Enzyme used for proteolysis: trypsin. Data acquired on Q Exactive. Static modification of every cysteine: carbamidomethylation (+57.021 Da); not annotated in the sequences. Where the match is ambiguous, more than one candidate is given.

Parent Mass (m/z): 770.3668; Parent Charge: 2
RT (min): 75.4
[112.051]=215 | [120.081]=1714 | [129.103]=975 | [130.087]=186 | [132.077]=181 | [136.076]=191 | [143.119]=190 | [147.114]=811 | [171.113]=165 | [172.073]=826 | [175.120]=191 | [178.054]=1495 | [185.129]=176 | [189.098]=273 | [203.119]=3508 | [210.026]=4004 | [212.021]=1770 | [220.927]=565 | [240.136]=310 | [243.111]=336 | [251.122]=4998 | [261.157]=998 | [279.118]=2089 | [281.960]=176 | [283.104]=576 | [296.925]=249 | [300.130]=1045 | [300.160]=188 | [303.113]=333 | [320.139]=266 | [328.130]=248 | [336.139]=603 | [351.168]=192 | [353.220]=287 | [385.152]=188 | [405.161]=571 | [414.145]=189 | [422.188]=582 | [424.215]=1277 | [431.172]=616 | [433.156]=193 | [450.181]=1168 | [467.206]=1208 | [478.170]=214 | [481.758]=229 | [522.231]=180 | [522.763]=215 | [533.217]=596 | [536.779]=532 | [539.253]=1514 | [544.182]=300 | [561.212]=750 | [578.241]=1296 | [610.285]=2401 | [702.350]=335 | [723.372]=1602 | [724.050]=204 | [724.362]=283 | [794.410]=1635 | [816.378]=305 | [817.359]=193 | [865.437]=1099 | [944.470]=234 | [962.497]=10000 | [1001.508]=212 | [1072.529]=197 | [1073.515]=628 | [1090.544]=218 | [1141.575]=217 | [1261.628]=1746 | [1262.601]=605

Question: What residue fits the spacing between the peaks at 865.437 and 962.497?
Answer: It works out to 97.060, which fits proline (P) (residue mass 97.053).

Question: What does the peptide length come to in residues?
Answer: A total of 14 residues.

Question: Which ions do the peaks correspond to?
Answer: 120.081: immonium F, 129.103: y1-18, 130.087: y1-17, 136.076: immonium Y, 147.114: y1, 172.073: internal GN, 185.129: internal AL, 240.136: internal PAA, 243.111: internal NQ, 251.122: a2, 261.157: y2, 279.118: b2, 300.130: internal GNQ, 303.113: internal MGN, 336.139: b3, 353.220: internal PAAL, 422.188: a4, 424.215: y3, 431.172: internal MGNQ, 433.156: b4-17, 450.181: b4, 481.758: y9^2, 536.779: y10-18^2, 539.253: y4, 561.212: b5-17, 578.241: b5, 610.285: y5, 723.372: y6, 794.410: y7, 817.359: b8, 865.437: y8, 944.470: y9-18, 962.497: y9, 1072.529: y10-18, 1073.515: y10-17, 1090.544: y10, 1261.628: y12

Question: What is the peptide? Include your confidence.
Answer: FMGNQPAALADYNK
Estimated confidence: confident, 99%

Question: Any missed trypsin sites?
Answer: There are none.

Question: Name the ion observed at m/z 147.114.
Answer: That's y1 at m/z 147.114, in other words the last residue (K), charge 1+.

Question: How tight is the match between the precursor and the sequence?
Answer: The calculated m/z is 770.3667, so the error is +0.2 ppm.

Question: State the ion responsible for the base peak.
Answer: The annotation at m/z 962.497 is y9, which stands for the last 9 residues (PAALADYNK), charge 1+.